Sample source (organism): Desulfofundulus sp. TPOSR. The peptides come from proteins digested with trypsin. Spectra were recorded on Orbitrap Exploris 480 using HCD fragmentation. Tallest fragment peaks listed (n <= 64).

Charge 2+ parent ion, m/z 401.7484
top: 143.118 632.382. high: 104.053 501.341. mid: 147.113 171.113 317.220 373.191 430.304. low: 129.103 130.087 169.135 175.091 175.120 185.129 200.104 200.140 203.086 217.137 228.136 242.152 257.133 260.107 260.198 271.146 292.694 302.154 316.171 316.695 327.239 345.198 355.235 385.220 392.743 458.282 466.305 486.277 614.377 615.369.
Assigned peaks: 147.113: y1, 260.198: y2, 317.220: y3, 430.304: y4, 501.341: y5, 632.382: y6, 316.695: y6++, 171.113: b2, 302.154: b3, 373.191: b4, 486.277: b5, 129.103: y1-H2O, 130.087: y1-NH3, 143.118: a2, 345.198: a4, 458.282: a5, 392.743: parent-H2O++, 175.091: internal MA-CO, 185.129: internal AL, 203.086: internal MA, 242.152: internal ALG, 316.171: internal LMA, 355.235: internal ALGI, 104.053: imm(M)
Candidate: GLMALGIK [0.99]
Formula: C36H67N9O9S | Calculated mass: 801.4782 Da | Precursor error: +5.0 ppm | Share of listed intensity explained: 92% | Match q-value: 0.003 | Measured neutral mass: 801.482 Da | Residues whose order the peaks leave open: G1-L2